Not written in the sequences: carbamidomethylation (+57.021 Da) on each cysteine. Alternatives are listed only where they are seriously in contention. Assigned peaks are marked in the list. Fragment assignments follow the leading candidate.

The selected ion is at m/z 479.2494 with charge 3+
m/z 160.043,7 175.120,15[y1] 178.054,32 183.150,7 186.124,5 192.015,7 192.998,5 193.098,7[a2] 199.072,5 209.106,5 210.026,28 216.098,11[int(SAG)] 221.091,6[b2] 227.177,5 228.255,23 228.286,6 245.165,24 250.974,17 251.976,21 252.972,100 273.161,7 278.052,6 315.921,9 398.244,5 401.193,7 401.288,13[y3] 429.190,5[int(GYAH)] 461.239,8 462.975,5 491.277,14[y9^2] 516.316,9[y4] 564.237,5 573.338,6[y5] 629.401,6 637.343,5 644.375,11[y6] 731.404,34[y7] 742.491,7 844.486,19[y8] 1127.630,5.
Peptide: YGYAHLSAGDLLR (prob. 99%)
Monoisotopic mass: 1434.7256 Da | Bond coverage: 9 of 12 | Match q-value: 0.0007 | Protein: UMP-CMP kinase (LOC112468598, A0A6J1RFS4) | Neutral mass: 1434.726 Da

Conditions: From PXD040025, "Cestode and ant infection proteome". Organism(s): Temnothorax nylanderi. The digesting enzyme was trypsin. Fragmentation by HCD; spectra measured on Q Exactive HF.